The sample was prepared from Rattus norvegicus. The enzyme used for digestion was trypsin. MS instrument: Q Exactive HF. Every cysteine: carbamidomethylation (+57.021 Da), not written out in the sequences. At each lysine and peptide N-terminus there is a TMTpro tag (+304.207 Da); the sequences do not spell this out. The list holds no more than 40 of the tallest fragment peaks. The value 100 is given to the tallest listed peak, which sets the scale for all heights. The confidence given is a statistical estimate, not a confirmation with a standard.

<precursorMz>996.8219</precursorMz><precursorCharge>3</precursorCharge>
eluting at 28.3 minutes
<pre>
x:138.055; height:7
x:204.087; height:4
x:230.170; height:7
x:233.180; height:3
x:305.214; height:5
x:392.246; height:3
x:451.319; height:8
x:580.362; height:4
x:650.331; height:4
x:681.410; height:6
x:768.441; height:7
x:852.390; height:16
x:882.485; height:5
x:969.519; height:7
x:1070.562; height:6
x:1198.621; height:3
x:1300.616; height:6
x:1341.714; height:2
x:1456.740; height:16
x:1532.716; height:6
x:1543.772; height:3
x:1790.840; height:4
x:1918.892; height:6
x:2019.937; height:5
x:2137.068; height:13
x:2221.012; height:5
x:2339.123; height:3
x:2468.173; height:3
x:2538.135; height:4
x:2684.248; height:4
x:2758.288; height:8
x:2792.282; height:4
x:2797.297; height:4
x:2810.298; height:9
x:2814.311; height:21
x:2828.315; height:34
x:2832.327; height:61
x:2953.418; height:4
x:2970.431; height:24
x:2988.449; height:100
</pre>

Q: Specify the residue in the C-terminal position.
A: K (lysine).

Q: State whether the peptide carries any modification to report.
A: Yes, the peptide carries deamidation on N5.

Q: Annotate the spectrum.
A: 451.319: y1+, 580.362: y2+, 681.410: y3+, 768.441: y4+, 882.485: y5+, 969.519: y6+, 1070.562: y7+, 1198.621: y8+, 1532.716: y11+, 2137.068: y14+, 2339.123: y16+, 2468.173: y17+, 392.246: b1+, 650.331: b3+, 852.390: b5+, 1341.714: b7+, 1456.740: b8+, 1543.772: b9+, 1790.840: b11+, 1918.892: b12+, 2019.937: b13+, 2221.012: b15+, 2538.135: b18+, 2988.449: precursor+, 305.214: whole tag

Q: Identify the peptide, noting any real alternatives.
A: SEESN[+0.9840]GKDSSCQTSNSTEK
Certainty: 98%

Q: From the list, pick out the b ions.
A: b1, b3, b5, b7, b8, b9, b11, b12, b13, b15 and b18.